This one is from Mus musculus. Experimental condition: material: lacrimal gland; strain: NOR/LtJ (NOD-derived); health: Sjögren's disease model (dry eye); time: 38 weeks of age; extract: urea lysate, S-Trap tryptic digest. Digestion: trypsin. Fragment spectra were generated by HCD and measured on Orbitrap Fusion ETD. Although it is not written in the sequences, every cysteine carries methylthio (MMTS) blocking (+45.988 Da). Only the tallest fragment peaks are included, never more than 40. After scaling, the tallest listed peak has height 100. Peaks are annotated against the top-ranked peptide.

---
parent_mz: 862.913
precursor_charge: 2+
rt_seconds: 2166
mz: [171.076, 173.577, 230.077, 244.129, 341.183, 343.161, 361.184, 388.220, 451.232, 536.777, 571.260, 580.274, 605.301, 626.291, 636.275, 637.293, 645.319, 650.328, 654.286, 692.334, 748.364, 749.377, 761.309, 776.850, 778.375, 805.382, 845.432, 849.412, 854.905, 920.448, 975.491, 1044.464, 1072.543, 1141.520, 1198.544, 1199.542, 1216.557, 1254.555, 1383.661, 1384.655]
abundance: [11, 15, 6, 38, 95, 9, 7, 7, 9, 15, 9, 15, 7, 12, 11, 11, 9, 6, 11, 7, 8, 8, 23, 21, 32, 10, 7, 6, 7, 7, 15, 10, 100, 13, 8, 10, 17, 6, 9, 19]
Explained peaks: 805.382 y7, 748.364 y6, 920.448 b9, 692.334 b7, 230.077 b3
Best candidate: GDGSIVYLDGDRTNSR 0.70
Probably co-isolated: NDISSHPPVEGSYAPR, charge 2, m/z 863.41; its peaks: 343.161 b3, 650.328 y6, 654.286 b6, 975.491 y9, 1072.543 y10, 1383.661 y13